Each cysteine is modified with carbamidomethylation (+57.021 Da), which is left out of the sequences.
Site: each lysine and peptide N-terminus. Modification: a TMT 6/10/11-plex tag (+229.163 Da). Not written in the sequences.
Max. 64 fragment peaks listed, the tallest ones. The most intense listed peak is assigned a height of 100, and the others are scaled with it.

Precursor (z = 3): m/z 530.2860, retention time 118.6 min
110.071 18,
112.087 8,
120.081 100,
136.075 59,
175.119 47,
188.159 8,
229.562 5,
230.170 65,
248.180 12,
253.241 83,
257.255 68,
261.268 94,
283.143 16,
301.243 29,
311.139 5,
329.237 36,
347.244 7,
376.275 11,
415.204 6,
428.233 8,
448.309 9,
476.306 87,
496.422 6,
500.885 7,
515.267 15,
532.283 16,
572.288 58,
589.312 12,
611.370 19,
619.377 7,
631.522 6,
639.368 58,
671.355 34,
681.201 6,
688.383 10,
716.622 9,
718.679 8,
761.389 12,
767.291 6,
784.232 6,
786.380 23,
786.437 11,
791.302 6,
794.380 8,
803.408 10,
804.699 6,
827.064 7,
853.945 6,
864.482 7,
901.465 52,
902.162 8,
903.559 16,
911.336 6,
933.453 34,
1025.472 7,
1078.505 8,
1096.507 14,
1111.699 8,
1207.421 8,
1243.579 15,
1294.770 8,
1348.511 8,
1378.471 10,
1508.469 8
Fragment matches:
175.12 → y1
589.31 → y5
688.38 → y6
803.41 → y7
329.24 → b1
476.31 → b2
639.37 → b3
786.44 → b4
901.47 → b5
428.23 → y3-NH3
515.27 → y4-NH3
572.29 → y5-NH3
671.36 → y6-NH3
786.38 → y7-NH3
933.45 → y8-NH3
1096.51 → y9-NH3
1243.58 → y10-NH3
301.24 → a1
448.31 → a2
611.37 → a3
283.14 → int FY-CO
311.14 → int FY
415.20 → int GSNR
112.09 → imm. R-NH3
120.08 → imm. F
136.08 → imm. Y
230.17 → intact tag
Candidates:
1. VFYFDVGSNRR - secure
Mods: only the fixed ones
Chemical formula: C70[13C]4H110N19[15N]O19
Theoretical neutral mass: 1587.8361 Da
Bond coverage: 7 of 10
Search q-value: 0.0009
Protein match: Uncharacterized protein (MGAL_10B058180, A0A8B6GBU1)
Protein's organism: Mytilus galloprovincialis
Observed mass: 1587.836 Da
Order taken from the database: G7-R10

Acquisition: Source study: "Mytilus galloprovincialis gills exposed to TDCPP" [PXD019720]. Organism: Mytilus galloprovincialis. Recorded for this sample: run type: fraction series; material: gills; mixed conditions: control, solvent control (acetone) and TDCPP 10 µg/L at 7 and 28 days; extract: high pH reversed-phase peptide fraction; fraction: fraction 8. The enzyme used for digestion was trypsin. Instrument = LTQ Orbitrap Elite.